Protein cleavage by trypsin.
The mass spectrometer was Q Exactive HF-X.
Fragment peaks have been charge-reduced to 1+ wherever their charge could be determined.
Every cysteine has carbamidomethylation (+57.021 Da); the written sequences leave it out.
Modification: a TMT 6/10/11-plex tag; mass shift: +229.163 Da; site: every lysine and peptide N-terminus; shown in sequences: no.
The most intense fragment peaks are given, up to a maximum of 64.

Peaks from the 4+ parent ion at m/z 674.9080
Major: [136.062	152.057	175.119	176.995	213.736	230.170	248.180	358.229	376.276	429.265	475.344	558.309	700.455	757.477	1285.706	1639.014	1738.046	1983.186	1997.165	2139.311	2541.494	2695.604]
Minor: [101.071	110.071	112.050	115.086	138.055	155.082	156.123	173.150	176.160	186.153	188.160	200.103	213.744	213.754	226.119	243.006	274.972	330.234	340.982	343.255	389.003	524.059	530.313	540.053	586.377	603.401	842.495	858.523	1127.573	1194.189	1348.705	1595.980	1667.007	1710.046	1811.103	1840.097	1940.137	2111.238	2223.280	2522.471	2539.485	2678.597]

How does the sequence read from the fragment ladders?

The precursor m/z of 674.9080 at charge 4+ translates to a neutral mass of 2695.603 Da.

y series, C-terminal residue first, counted from water plus a proton (19.018):
y1 376.276: +357.258 = K(+229.16)
y2 475.344: +99.068 = V
y3 603.401: +128.057 = Q
y4 700.455: +97.054 = P
y5 757.477: +57.022 = G
y6 858.523: +101.046 = T
y ion 2139.311: +1280.788 = residues not identified by this step
From the final y ion to the whole peptide (MH+): 557.30 = residues not identified by this step

Start at 1.007 (a proton) and follow the b series from the N-terminus:
b1 358.229: +357.222 = Q with the terminal +229.16
b2 429.265: +71.036 = A
b3 558.309: +129.044 = E
b ion 1595.980: +1037.671 = residues not identified by this step
b ion 1667.007: +71.027 = A
b ion 1738.046: +71.039 = A
b ion 1940.137: +202.091 = a gap that could be A + M, or T + T
b ion 1997.165: +57.028 = G

From b 1738.046, y 858.523 and the neutral mass: 101.05 = T

Together the steps give QAE[1037.671]AATTGPQVK, with each open stretch written as its mass.

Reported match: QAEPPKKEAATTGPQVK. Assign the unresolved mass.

1037.671 = PPK(tmt)K(tmt)E (calculated 1037.664)
Total: 2695.604 Da calculated, 2695.603 Da from the precursor.

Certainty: secure
Fragment assignments:
- cleaved tag, 230.170
- y1, 376.276
- b3, 558.309
- y2, 475.344
- b1, 358.229
- y14, 2139.311
- b13, 1997.165
- y4, 700.455
- b10, 1738.046
- y5, 757.477
- b2, 429.265
- a9, 1639.014
- a3, 530.313
- y6, 858.523
- y3, 603.401
- y3-NH3, 586.377
- b9, 1667.007
- b12, 1940.137
- a1, 330.234
- imm Q, 101.071
- a10, 1710.046
- b8, 1595.980